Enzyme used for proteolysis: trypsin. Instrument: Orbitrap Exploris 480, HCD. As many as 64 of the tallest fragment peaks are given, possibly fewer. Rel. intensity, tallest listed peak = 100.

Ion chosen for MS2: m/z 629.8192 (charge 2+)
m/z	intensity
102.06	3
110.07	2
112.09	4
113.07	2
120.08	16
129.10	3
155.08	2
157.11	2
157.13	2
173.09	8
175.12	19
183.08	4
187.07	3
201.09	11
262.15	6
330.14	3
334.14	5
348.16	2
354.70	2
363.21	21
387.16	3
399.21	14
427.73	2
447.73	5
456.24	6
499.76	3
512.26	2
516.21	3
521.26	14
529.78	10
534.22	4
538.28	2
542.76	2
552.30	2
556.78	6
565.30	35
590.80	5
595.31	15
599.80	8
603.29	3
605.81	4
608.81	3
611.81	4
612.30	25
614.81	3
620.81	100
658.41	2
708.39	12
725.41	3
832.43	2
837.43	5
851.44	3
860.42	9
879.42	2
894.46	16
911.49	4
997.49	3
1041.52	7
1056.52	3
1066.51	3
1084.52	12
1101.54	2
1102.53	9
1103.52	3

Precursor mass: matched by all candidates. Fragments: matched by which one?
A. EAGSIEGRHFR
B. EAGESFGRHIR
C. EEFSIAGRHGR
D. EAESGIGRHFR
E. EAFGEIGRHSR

Answer: E
Matched b and y ion counts: 6 for A, 6 for B, 4 for C, 6 for D and 17 for E.

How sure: very high
Marked peaks: parent-H2O++ 620.81, y10++ 565.30, y6++ 363.21, y1 175.12, y8-NH3 894.46, Imm-F 120.08, y5-NH3 595.31, y3 399.21, y9-NH3++ 521.26, b10 1084.52, y6-NH3 708.39, b2 201.09, y9++ 529.78, b8 860.42, a2 173.09, y9-NH3 1041.52, y2 262.15, y8++ 456.24, y10-NH3++ 556.78, y7-NH3 837.43, y8-NH3++ 447.73, internal FGE 334.14, y8 911.49, b5 534.22, b2-H2O 183.08, Imm-R-NH3 112.09, a10 1056.52, b3-H2O 330.14, y6 725.41, b5-H2O 516.21, b4-H2O 387.16, b9 997.49, b10-H2O 1066.51, a1 102.06, internal GE 187.07, y6-NH3++ 354.70, y7++ 427.73, y1-H2O 157.11, b10++ 542.76, a8 832.43, b3 348.16, Imm-H 110.07, y4-NH3 538.28